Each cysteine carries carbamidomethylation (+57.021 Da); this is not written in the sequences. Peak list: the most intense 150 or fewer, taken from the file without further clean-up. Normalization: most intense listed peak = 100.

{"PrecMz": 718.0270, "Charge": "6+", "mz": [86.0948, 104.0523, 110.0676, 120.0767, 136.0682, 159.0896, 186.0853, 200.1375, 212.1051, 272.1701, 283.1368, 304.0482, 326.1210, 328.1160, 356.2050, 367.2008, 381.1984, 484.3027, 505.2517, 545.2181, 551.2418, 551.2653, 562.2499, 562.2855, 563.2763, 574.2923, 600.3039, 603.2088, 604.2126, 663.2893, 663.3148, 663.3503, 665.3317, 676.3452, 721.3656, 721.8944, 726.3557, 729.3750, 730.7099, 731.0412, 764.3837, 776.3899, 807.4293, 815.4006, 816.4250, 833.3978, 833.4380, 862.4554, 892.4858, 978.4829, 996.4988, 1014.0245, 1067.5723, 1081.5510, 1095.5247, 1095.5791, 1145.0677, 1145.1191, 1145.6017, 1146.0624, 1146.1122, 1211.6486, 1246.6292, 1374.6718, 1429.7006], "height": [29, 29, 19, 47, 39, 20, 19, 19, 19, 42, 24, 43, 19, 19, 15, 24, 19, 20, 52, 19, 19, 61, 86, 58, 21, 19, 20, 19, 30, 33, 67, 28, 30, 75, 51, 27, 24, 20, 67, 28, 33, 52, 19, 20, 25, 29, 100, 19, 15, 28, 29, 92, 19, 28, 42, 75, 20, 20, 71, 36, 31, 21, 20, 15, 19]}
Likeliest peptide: RCPHPLTFDVNNPLHLDYVMAAANLFAQTYGLTGSQDR
Reliability: probable, 90%
Mods: only the fixed ones
Elemental formula: C190H288N54O57S2
Precursor mass error: +10.3 ppm
Matched intensity: 29%
Bond coverage: 13 of 37
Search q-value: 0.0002
Protein match: Ubiquitin-like modifier-activating enzyme 1 (UBA1, P22314)
Residues: 747-784
Protein's organism: Homo sapiens
Measured neutral mass: 4302.118 Da
Order not fixed by the main ion series: R1-C2, P3-H4, P5-L6, T7-F8, D9-N12, P13-H15, L16-D17, M20-Y30, G34-R38
Marked peaks:
  562.2499 y5
  676.3452 b17 3+
  663.3148 y6
  776.3899 y7
  505.2517 b8 2+
  1095.5247 b18 2+
  665.3317 y36 6+
  86.0948 immonium L/I
  104.0523 immonium M
  833.3978 y8
  978.4829 y9-H2O
  726.3557 b12 2+
  1145.0677 b19 2+
  600.3039 b15 3+
  815.4006 y8-H2O
  381.1984 b6 2+
  551.2418 b4

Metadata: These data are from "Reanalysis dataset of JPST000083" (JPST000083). The sample derives from Homo sapiens. Deep proteome profiling of a human induced pluripotent stem cell line by single-shot LC-MS/MS on a two-meter monolithic silica C18 capillary column without prefractionation. there are no experimental groups. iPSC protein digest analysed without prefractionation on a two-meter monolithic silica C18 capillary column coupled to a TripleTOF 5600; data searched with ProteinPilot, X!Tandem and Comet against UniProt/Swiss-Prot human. The digesting enzyme was trypsin. Tandem mass spectra were obtained on TripleTOF 5600.